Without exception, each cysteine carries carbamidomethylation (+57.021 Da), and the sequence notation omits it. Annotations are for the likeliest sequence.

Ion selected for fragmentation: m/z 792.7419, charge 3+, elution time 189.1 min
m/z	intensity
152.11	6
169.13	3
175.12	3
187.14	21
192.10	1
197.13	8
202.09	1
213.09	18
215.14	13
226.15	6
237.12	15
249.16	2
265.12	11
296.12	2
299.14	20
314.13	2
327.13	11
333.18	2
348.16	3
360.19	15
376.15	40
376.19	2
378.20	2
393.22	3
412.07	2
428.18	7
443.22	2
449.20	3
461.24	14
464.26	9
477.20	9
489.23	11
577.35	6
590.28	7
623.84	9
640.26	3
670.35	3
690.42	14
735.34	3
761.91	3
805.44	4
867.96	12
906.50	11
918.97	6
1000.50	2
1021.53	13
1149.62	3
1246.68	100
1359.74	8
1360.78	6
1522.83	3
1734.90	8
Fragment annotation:
175.12	y1
187.14	a2
197.13	b2-H2O
213.09	int(PD)
215.14	b2
226.15	int(PK)
237.12	int(TY-CO)
265.12	int(TY)
296.12	int(TPD-H2O)
299.14	int(YY-CO)
314.13	int(TPD)
327.13	int(YY)
360.19	b3-H2O
376.15	int(PDY)
376.19	y3-NH3
378.20	b3
393.22	y3
428.18	int(TYY)
464.26	y4
477.20	int(YTPD)
489.23	int(PDYI)
577.35	y5
623.84	y11++
690.42	y6
761.91	y13++
805.44	y7
867.96	y15++
906.50	y8
1021.53	y9
1149.62	y10
1246.68	y11
1359.74	y12
1522.83	y13
1734.90	y15
Peptide: LTYYTPDYIPKDTDLLAAFR
Probability correct: 0.99
Modified residues: none | Monoisotopic mass: 2375.2049 Da | Error: -0.4 ppm | Intensity explained: 86% | Bond coverage: 15 of 19 | Precursor neutral mass: 2375.204 Da | Order not fixed by the main ion series: L1-T2, Y4-T5, P6-D7, A18-F19

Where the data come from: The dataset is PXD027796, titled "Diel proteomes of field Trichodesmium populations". Field populations of the nitrogen-fixing cyanobacterium Trichodesmium were sampled over a diel cycle in the subtropical Atlantic to follow day-night oscillations of the proteome. Colonies were collected in biological triplicate at several time points, and the study asks how photosynthesis and nitrogen fixation can occur together during the day. Conditions of this sample: organism: Trichodesmium; material: colonies of mixed morphology; setting: open ocean surface, subtropical Atlantic; extract: SDS protein extract, tryptic digest. Proteins were subjected to digestion with trypsin. The data come from Q Exactive HF.